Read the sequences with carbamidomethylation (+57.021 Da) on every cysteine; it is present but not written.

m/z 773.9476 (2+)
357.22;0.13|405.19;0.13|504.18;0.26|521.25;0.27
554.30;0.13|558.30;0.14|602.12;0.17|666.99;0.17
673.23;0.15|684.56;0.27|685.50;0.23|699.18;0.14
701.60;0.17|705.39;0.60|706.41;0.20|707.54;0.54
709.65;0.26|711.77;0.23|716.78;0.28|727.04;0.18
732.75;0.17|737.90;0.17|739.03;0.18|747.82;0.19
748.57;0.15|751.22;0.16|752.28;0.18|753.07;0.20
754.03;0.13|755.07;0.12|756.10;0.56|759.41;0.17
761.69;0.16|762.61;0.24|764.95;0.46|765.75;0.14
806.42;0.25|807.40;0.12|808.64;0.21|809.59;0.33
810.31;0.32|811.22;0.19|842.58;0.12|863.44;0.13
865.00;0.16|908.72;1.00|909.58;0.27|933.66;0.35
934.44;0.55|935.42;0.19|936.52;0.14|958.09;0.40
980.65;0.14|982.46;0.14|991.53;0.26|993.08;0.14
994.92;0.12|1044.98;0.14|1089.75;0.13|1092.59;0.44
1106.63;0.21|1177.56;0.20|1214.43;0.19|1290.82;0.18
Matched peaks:
| m/z | ion |
|---|---|
| 554.30 | y4 |
| 684.56 | b6 |
| 764.95 | parent-H2O++ |
| 863.44 | y7 or b8-NH3 |
| 1106.63 | y9 or b10 |
| 1177.56 | y10 |
| 1290.82 | y11 |
Peptide call: KQIAENPVILYMK (confidence 0.90)
PTMs: none
Chemical formula: C71H119N17O19S
Theoretical neutral mass: 1545.8589 Da
Mass error: +14.1 ppm
Backbone bonds with an ion: 4 of 12

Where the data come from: The sample: organism: Azotobacter chroococcum; strain: NCIMB 8003; material: cells. Proteins were cut into peptides with trypsin. The instrument was Orbitrap Fusion, and the fragmentation method was CID. Low-resolution MS/MS; allow 0.5 m/z on fragment masses.